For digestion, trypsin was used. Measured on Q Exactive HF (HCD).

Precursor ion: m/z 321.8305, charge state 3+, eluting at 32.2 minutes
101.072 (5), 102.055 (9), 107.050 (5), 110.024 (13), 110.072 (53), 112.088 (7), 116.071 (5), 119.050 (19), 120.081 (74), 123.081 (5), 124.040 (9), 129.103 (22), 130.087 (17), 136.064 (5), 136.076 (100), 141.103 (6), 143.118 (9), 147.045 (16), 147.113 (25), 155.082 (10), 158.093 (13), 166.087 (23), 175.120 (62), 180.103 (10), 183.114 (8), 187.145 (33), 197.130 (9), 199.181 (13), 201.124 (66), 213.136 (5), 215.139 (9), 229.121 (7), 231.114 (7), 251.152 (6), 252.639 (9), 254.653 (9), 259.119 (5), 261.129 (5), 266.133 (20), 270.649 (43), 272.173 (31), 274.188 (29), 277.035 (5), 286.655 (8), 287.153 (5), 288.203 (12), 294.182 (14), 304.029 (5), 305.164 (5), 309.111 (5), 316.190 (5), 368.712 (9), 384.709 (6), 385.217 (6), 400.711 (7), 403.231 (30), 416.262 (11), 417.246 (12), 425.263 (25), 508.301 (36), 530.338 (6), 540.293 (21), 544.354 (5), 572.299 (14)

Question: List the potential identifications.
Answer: YDIM[+15.9949]HLR
Certainty: 99%

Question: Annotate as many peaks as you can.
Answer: {"immonium H": 110.072, "immonium R-NH3": 112.088, "immonium Y": 136.076, "y1-NH3": 158.093, "y1": 175.120, "y3++": 213.136, "y4-CH4SO++": 254.653, "y4++": 286.655, "y2": 288.203, "y6-CH4SO++": 368.712, "y6++": 400.711, "y3": 425.263, "y4-CH4SO": 508.301, "y4": 572.299}

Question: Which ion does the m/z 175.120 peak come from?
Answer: m/z 175.120 is y1: the last residue (R), charge 1+.

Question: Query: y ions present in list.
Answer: y1, y2, y3, y4 and y6.

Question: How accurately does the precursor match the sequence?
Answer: Expected m/z 321.8287; deviation +5.5 ppm.